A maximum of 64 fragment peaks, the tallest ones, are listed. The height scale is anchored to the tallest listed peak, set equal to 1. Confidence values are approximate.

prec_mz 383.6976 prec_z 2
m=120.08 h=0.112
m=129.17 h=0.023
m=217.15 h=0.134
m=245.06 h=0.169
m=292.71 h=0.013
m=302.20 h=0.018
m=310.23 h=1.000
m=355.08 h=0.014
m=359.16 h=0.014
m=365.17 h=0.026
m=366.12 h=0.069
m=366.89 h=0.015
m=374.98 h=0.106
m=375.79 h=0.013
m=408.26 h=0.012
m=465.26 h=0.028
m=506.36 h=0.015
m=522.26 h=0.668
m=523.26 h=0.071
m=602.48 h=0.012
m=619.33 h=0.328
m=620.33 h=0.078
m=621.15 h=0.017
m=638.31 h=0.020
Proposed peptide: FPGGFNK (prob. 0.99)
Monoisotopic mass: 765.3810 Da | Precursor error: -0.4 ppm | Matched intensity: 90% | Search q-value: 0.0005 | From protein: Polyribonucleotide nucleotidyltransferase (pnp, A0A1M6CEG3) | Species: Butyrivibrio fibrisolvens | Order taken from the database: F5-N6
Peak labels:
m=120.08 h=0.112 <n/a>
m=129.17 h=0.023 <y1-18>
m=217.15 h=0.134 <a2>
m=245.06 h=0.169 <b2>
m=292.71 h=0.013 <n/a>
m=302.20 h=0.018 <b3>
m=310.23 h=1.000 <y6^2>
m=355.08 h=0.014 <n/a>
m=359.16 h=0.014 <b4>
m=365.17 h=0.026 <n/a>
m=366.12 h=0.069 <n/a>
m=366.89 h=0.015 <n/a>
m=374.98 h=0.106 <precursor-18^2>
m=375.79 h=0.013 <n/a>
m=408.26 h=0.012 <y3>
m=465.26 h=0.028 <y4>
m=506.36 h=0.015 <n/a>
m=522.26 h=0.668 <y5>
m=523.26 h=0.071 <y5 M+1>
m=602.48 h=0.012 <n/a>
m=619.33 h=0.328 <y6>
m=620.33 h=0.078 <b6>
m=621.15 h=0.017 <b6 M+1>
m=638.31 h=0.020 <n/a>

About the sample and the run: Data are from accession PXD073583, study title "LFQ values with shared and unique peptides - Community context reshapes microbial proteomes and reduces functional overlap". Cell pellets sonicated, proteins separated by SDS-PAGE with in-gel digestion, or S-Trap plus basic pH reversed-phase fractionation for pairwise pellets; supernatants enriched with StrataClean beads then gel. C18 nanoLC, CID data-dependent MS/MS on LTQ Orbitrap, Velos Pro or Elite. Experimental condition: medium: YCFA medium. The peptides come from proteins digested with trypsin. Fragmentation by CID. Expect fragment mass errors of up to 0.5 m/z.